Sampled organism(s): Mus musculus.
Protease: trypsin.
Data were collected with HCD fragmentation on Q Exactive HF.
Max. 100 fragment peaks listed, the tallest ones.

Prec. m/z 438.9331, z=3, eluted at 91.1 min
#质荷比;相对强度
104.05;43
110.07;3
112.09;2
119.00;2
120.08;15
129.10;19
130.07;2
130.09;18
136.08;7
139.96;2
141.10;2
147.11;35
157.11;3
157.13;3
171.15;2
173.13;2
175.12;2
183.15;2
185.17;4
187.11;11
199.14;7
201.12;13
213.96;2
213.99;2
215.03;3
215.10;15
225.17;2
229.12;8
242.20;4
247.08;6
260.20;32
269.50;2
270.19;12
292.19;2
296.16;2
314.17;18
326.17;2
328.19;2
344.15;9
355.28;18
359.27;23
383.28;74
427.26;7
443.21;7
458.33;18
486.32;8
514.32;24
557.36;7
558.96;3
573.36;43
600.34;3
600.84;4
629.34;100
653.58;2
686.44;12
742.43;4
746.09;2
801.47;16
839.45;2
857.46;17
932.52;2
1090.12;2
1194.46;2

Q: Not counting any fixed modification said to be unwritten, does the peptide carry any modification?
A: No modification to report.

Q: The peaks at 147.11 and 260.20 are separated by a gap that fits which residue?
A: The residue matching the gap of 113.09 is leucine or isoleucine (L/I), residue mass 113.08.

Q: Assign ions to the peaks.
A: 104.05: immonium M | 112.09: immonium R-NH3 | 129.10: y1-H2O | 130.09: y1-NH3 | 147.11: y1 | 171.15: int VV-CO | 187.11: int DV-CO | 199.14: int VV | 201.12: int DL-CO | 215.10: int DV | 229.12: int DL | 242.20: a2 | 247.08: int MD | 260.20: y2 | 270.19: b2 | 314.17: int DVV | 328.19: int LDV | 344.15: int DLD | 355.28: a3 | 359.27: y3 | 383.28: b3 | 427.26: int LDVV | 443.21: int DLDV | 458.33: y4 | 486.32: a4 | 514.32: b4 | 573.36: y5 | 629.34: b5 | 686.44: y6 | 742.43: b6 | 801.47: y7 | 839.45: b7-H2O | 857.46: b7 | 932.52: y8

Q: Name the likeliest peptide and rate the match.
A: RILMDLDVVLK
ID confidence: 0.99